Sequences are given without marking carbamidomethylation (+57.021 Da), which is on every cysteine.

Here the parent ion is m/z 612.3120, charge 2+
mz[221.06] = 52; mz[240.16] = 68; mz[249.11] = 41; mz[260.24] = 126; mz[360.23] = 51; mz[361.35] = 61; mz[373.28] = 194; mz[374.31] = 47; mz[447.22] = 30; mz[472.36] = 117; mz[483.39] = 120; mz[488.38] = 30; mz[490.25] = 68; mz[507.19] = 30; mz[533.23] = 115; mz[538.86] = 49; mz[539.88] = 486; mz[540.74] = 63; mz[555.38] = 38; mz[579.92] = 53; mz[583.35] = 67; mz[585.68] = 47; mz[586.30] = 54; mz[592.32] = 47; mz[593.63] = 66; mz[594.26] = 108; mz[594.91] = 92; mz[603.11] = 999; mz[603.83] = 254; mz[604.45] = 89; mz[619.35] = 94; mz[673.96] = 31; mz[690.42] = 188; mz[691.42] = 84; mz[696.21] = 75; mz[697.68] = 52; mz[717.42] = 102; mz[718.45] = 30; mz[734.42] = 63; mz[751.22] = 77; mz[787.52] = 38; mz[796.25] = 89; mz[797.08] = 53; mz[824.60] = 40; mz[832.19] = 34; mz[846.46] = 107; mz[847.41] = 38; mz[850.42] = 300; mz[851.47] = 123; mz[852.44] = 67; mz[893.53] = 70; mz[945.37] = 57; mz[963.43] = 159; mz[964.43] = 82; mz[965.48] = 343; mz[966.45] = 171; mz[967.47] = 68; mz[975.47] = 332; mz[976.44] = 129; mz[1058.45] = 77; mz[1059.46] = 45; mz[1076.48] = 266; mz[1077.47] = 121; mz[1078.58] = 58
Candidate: FTEENLELTK
ID confidence: 0.99
Mods: none; Intensity explained: 35%; Cleavages seen: 7 of 9; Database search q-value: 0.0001; Measured neutral mass: 1222.609 Da
Interpreted peaks:
mz[221.06] = 52 "a2"; mz[240.16] = 68 "none"; mz[249.11] = 41 "b2"; mz[260.24] = 126 "none"; mz[360.23] = 51 "b3-H2O"; mz[361.35] = 61 "y3"; mz[373.28] = 194 "none"; mz[374.31] = 47 "none"; mz[447.22] = 30 "none"; mz[472.36] = 117 "none"; mz[483.39] = 120 "none"; mz[488.38] = 30 "y8^2"; mz[490.25] = 68 "y4"; mz[507.19] = 30 "b4"; mz[533.23] = 115 "none"; mz[538.86] = 49 "y9^2"; mz[539.88] = 486 "none"; mz[540.74] = 63 "none"; mz[555.38] = 38 "none"; mz[579.92] = 53 "none"; mz[583.35] = 67 "none"; mz[585.68] = 47 "none"; mz[586.30] = 54 "y5-NH3"; mz[592.32] = 47 "none"; mz[593.63] = 66 "none"; mz[594.26] = 108 "none"; mz[594.91] = 92 "none"; mz[603.11] = 999 "precursor-H2O^2"; mz[603.83] = 254 "none"; mz[604.45] = 89 "none"; mz[619.35] = 94 "none"; mz[673.96] = 31 "none"; mz[690.42] = 188 "none"; mz[691.42] = 84 "none"; mz[696.21] = 75 "none"; mz[697.68] = 52 "none"; mz[717.42] = 102 "y6"; mz[718.45] = 30 "y6 13C"; mz[734.42] = 63 "b6"; mz[751.22] = 77 "none"; mz[787.52] = 38 "none"; mz[796.25] = 89 "none"; mz[797.08] = 53 "none"; mz[824.60] = 40 "none"; mz[832.19] = 34 "none"; mz[846.46] = 107 "y7"; mz[847.41] = 38 "y7 13C"; mz[850.42] = 300 "none"; mz[851.47] = 123 "none"; mz[852.44] = 67 "none"; mz[893.53] = 70 "none"; mz[945.37] = 57 "none"; mz[963.43] = 159 "none"; mz[964.43] = 82 "none"; mz[965.48] = 343 "none"; mz[966.45] = 171 "none"; mz[967.47] = 68 "none"; mz[975.47] = 332 "y8"; mz[976.44] = 129 "b8"; mz[1058.45] = 77 "y9-H2O"; mz[1059.46] = 45 "none"; mz[1076.48] = 266 "y9"; mz[1077.47] = 121 "none"; mz[1078.58] = 58 "none"

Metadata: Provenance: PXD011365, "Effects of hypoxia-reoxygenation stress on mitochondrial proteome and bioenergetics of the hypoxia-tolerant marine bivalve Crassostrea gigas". The sample was sourced from Magallana gigas. Sample details: material: gill mitochondria; extract: phosphoprotein-enriched mitochondrial proteins. Digestion enzyme: trypsin. Low-resolution MS/MS; allow 0.5 m/z on fragment masses.